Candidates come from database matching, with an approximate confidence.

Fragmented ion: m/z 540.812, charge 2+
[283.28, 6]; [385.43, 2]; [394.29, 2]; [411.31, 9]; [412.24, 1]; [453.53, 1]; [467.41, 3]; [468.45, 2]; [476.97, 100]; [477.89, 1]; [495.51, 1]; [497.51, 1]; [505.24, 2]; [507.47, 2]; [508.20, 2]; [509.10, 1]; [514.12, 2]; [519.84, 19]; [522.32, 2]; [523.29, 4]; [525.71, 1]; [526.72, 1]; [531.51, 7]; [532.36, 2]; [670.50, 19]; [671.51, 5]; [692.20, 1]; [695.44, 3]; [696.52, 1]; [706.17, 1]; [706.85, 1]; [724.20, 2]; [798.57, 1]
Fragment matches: y6 = 670.50, y9²⁺ = 476.97, b4 = 283.28, b5 = 411.31, b5-NH3 = 394.29, b5 isotope = 412.24, y6 isotope = 671.51
Leading candidate: GAPGQPGTILR(+14.02)
Conf.: fairly high
Other possibilities: n/a
PTMs: methylation on R11
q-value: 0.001
Protein match: Host cell factor 1 (HCFC1, P51610)
Protein positions: 837-847
Protein's organism: Homo sapiens

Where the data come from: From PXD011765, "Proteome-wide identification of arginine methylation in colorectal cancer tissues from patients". The biological material was derived from Homo sapiens. Conditions of this sample: material: colon tumour tissue, pooled from 10 patients; clinical group: colorectal cancer stage II and III. Enzyme used for proteolysis: trypsin. Instrument and fragmentation method: LTQ Orbitrap Velos, CID. Fragments were measured at unit resolution, so match them within 0.5 m/z.